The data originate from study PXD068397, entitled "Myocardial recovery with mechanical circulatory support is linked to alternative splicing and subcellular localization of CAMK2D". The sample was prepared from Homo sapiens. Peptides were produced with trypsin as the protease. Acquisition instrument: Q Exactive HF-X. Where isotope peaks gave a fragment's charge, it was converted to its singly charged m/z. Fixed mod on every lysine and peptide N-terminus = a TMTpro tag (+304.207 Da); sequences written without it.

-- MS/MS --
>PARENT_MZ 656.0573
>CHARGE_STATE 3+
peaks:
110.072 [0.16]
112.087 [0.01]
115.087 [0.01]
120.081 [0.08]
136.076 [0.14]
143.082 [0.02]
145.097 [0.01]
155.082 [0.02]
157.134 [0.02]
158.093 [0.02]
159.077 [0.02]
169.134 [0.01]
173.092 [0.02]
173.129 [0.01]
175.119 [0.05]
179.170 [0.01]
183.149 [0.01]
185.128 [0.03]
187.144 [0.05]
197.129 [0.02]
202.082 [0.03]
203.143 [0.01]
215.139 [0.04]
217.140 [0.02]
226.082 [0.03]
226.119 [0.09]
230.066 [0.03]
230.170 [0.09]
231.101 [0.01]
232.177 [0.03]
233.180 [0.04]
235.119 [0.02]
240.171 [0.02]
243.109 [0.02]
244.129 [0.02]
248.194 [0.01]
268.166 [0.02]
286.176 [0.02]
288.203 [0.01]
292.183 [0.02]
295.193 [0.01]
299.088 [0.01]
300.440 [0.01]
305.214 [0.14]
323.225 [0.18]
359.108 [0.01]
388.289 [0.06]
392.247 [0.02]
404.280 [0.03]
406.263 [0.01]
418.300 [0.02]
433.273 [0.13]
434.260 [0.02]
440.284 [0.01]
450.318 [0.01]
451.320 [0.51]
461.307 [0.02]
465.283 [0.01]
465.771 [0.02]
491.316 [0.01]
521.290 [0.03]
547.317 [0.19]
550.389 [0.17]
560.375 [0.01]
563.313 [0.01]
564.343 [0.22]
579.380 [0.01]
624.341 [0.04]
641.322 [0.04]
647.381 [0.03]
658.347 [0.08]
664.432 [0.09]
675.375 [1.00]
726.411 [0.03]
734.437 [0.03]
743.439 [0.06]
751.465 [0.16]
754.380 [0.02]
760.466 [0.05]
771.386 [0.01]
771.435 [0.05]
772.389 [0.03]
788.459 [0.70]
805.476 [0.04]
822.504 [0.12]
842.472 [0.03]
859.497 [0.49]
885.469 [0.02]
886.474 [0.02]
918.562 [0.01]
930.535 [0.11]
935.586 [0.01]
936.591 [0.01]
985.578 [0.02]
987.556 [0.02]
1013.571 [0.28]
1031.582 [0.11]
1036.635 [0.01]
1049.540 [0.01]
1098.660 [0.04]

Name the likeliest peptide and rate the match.
QNQLAATLASNVK, 0.99

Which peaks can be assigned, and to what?
* 115.09 = int. AA-28
* 143.08 = int. AA
* 145.10 = int. AT-28
* 155.08 = int. AT-18
* 157.13 = int. LA-28
* 159.08 = int. AS
* 173.09 = int. AT
* 185.13 = int. LA
* 187.14 = int. TL-28
* 197.13 = int. TL-18
* 202.08 = int. SN
* 215.14 = int. TL
* 226.12 = int. AAT-18
* 243.11 = int. NQ
* 244.13 = int. AAT
* 268.17 = int. ATL-18
* 286.18 = int. ATL
* 305.21 = intact tag
* 433.27 = b1
* 451.32 = y1
* 547.32 = b2
* 550.39 = y2
* 647.38 = a3
* 658.35 = b3-17
* 664.43 = y3
* 675.38 = b3
* 734.44 = y4-17
* 751.47 = y4
* 760.47 = a4
* 771.44 = b4-17
* 788.46 = b4
* 805.48 = y5-17
* 822.50 = y5
* 842.47 = b5-17
* 859.50 = b5
* 918.56 = y6-17
* 930.54 = b6
* 935.59 = y6
* 936.59 = y6 isotope
* 1013.57 = b7-18
* 1031.58 = b7
* 1036.64 = y7

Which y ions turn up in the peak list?
y1, y2, y3, y4, y5, y6 and y7.